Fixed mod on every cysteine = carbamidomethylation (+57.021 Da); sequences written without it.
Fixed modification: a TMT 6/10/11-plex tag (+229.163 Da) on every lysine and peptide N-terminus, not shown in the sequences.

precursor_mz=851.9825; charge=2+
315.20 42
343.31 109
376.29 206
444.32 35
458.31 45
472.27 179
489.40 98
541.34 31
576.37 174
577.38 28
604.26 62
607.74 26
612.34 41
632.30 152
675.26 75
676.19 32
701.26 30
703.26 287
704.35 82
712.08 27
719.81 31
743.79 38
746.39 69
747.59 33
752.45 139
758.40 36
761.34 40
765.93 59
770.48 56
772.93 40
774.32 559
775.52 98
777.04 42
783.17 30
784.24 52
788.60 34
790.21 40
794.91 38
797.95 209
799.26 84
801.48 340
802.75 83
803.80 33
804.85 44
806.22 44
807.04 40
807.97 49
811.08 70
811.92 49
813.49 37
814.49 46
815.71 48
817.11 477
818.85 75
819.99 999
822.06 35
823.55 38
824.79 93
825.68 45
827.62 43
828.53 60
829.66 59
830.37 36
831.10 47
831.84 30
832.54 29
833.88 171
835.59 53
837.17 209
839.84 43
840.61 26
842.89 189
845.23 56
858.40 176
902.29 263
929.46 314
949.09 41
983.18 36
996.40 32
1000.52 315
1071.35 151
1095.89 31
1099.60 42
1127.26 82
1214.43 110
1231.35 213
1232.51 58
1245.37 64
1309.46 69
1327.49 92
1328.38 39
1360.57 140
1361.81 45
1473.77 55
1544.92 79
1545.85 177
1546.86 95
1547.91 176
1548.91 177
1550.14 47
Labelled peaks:
315.20 a1+
343.31 b1+
376.29 y1+
444.32 a2+
472.27 b2+
489.40 y2+
576.37 y3+
577.38 y3+ 13C
604.26 a3+
632.30 b3+
675.26 a4+
703.26 b4+
746.39 a5+
774.32 b5+
775.52 b5+ 13C
801.48 y5+
842.89 precursor-H2O++
845.23 b6+
858.40 y6+
902.29 b7+
929.46 y7+
1000.52 y8+
1071.35 y9+
1127.26 b9+
1214.43 b10+
1231.35 y10+
1232.51 y10+ 13C
1327.49 b11+
1328.38 b11+ 13C
1360.57 y11+
Best match: LECAAAGPQSLK (prob. 99%)
Explained intensity: 46%
Bonds covered: 10 of 11
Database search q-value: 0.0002
Protein match: Fibronectin type III domain-containing protein 3B (FNDC3B, Q53EP0)
Location: 964-975
Order not fixed by the main ion series: P8-Q9

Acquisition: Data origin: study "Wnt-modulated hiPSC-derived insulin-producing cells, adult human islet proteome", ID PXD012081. The sample is from Homo sapiens. The peptides come from proteins digested with trypsin. Instrument: Orbitrap Fusion (fragmentation by CID). Fragment masses are of low resolution, good to about 0.5 m/z.